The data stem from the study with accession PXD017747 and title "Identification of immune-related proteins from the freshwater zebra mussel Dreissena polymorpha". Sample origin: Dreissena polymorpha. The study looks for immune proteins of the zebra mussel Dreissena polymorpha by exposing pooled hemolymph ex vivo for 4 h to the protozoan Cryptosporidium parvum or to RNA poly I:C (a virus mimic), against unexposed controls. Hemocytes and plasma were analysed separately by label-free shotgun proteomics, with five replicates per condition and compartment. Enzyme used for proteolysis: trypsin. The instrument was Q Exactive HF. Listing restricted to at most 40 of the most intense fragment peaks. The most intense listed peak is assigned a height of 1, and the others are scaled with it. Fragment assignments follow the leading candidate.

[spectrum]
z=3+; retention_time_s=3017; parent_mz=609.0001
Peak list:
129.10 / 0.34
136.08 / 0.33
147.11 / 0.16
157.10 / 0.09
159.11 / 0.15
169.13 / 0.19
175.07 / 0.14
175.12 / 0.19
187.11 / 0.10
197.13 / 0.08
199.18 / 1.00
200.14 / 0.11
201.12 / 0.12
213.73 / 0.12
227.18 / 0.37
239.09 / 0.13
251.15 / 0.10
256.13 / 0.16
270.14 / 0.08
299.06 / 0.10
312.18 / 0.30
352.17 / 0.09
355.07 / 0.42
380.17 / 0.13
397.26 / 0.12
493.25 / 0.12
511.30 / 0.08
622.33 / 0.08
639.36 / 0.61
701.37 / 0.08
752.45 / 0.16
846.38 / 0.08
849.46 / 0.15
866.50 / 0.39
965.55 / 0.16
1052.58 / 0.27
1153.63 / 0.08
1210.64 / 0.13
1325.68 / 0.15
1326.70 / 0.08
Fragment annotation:
199.18: a2
639.36: y6
866.50: y8
227.18: b2
129.10: y1-18
1052.58: y10
752.45: y7
147.11: y1
965.55: y9
159.11: int SV-28
1325.68: y13
849.46: y8-17
175.07: int SS
1210.64: y12
380.17: int GANH
201.12: int LS
397.26: y3
187.11: int SV
251.15: int HI
1153.63: y11
511.30: y4
622.33: y6-17
Interpretation: ILSSVDGTSVNIGANHIK (prob. 0.99)
Chemical formula: C78H133N23O27
Precursor error: +2.4 ppm
Explained intensity: 64%
Backbone bonds with an ion: 12 of 17
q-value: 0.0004
Observed mass: 1823.978 Da
Residues the ladder does not order: S3-V5, G13-A14, H16-I17